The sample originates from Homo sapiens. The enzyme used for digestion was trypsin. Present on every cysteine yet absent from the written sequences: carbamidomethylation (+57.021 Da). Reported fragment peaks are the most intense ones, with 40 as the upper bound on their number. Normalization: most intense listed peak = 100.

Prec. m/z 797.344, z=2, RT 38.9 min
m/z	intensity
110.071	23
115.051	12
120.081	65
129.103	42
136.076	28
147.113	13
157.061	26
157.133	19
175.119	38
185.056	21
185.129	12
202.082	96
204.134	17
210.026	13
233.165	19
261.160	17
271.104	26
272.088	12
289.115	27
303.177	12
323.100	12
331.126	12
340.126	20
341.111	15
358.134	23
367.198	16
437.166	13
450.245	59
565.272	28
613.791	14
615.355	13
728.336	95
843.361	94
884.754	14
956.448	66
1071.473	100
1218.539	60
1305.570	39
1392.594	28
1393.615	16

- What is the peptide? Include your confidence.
  SNSSFDLDYDFQR, probability 99%

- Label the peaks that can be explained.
  175.12 [y(1) +R], 303.18 [y(2) +Q], 450.25 [y(3) +F], 565.27 [y(4) +D], 728.34 [y(5) +Y], 843.36 [y(6) +D], 956.45 [y(7) +L], 1071.47 [y(8) +D], 1218.54 [y(9) +F], 1305.57 [y(10) +S], 1392.59 [y(11) +S], 202.08 [b(2) +SN], 289.12 [b(3) +S], 185.06 [b(2)-NH3], 271.10 [b(3)-H2O], 272.09 [b(3)-NH3], 358.13 [b(4)-H2O], 437.17 [internal SSFD], 120.08 [immonium F], 136.08 [immonium Y]